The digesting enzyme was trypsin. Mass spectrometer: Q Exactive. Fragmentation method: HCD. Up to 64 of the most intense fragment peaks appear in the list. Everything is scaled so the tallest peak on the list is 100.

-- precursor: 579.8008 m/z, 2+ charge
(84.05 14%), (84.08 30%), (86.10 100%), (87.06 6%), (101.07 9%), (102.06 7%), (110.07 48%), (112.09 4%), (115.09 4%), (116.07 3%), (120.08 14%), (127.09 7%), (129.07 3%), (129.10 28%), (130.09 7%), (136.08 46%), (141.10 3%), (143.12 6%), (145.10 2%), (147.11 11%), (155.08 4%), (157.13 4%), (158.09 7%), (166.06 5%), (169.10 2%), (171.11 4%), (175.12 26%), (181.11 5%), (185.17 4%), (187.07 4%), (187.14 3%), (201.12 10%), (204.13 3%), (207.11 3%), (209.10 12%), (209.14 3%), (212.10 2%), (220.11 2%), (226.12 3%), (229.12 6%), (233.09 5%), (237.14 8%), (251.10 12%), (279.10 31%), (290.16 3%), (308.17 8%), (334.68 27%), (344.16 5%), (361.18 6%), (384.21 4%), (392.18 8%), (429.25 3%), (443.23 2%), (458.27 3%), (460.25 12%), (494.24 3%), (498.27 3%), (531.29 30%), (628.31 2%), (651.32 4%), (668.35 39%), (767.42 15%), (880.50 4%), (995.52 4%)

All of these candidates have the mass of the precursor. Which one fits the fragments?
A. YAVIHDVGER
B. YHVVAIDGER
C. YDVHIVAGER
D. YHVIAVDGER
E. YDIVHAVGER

The answer is E. Number of matched b and y ions: 5 for A, 4 for B, 8 for C, 4 for D and 14 for E.

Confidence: confident, 99%
Interpreted peaks: immonium E-H2O 84.05; immonium L/I 86.10; immonium E 102.06; immonium H 110.07; immonium R-NH3 112.09; immonium Y 136.08; internal-AV-CO 143.12; y1-NH3 158.09; internal-AV 171.11; y1 175.12; internal-HA-CO 181.11; internal-GE 187.07; internal-DI-CO 201.12; internal-HA 209.10; internal-VH-CO 209.14; internal-DI 229.12; internal-VH 237.14; a2 251.10; b2 279.10; internal-VHA 308.17; y6^2 334.68; y3-NH3 344.16; y3 361.18; y7^2 384.21; b3 392.18; y4-NH3 443.23; y4 460.25; y9^2 498.27; y5 531.29; b5 628.31; y6-NH3 651.32; y6 668.35; y7 767.42; y8 880.50; y9 995.52